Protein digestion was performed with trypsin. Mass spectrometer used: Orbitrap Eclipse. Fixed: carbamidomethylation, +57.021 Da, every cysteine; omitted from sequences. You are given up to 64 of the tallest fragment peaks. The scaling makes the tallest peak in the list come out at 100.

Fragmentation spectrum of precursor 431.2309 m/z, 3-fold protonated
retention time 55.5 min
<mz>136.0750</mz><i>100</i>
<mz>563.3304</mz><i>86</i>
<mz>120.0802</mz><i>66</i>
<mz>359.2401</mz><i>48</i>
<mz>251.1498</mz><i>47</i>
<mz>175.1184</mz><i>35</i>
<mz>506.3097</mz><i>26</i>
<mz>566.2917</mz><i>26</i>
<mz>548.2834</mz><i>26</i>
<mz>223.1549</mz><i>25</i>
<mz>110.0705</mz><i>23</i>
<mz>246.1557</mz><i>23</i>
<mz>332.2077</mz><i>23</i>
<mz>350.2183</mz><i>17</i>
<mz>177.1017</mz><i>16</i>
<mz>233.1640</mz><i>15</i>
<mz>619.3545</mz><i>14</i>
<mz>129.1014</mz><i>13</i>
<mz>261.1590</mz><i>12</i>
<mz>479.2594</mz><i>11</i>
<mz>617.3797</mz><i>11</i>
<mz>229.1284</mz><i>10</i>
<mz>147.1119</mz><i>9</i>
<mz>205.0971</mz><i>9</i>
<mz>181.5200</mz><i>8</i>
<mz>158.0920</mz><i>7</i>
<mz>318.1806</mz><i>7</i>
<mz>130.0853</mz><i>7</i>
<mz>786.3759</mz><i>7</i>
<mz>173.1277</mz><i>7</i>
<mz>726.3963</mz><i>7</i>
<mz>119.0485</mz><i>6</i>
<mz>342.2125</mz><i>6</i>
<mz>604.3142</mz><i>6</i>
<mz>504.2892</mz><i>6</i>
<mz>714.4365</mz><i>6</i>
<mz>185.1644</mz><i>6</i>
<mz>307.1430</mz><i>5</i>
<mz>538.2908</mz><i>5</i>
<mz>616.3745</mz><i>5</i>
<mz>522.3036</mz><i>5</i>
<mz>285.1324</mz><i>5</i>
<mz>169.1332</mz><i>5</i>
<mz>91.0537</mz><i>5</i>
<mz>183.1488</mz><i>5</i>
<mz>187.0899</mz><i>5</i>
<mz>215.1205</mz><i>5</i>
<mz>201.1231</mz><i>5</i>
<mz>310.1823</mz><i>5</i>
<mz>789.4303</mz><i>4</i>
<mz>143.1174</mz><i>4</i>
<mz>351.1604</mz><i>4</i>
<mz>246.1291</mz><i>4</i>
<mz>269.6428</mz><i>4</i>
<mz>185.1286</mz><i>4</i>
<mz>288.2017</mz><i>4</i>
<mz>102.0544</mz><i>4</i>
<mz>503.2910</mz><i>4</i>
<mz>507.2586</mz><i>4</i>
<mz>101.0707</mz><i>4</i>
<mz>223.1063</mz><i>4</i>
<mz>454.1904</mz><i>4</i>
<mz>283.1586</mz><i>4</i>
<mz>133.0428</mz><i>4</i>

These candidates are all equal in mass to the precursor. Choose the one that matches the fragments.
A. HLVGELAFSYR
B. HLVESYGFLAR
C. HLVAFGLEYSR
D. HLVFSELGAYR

B

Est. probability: 0.99
Explained peaks:
- Y immonium, 136.0750
- y5, 563.3304
- F immonium, 120.0802
- y3, 359.2401
- b2, 251.1498
- y1, 175.1184
- y4, 506.3097
- b5, 566.2917
- b5-H2O, 548.2834
- a2, 223.1549
- H immonium, 110.0705
- y2, 246.1557
- b3-H2O, 332.2077
- b3, 350.2183
- int. GF-CO, 177.1017
- int. FL-CO, 233.1640
- int. FL, 261.1590
- b4, 479.2594
- y2-NH3, 229.1284
- int. GF, 205.0971
- y1-NH3, 158.0920
- int. GFL, 318.1806
- b7, 786.3759
- y6, 726.3963
- y3-NH3, 342.2125
- int. LA, 185.1286
- E immonium, 102.0544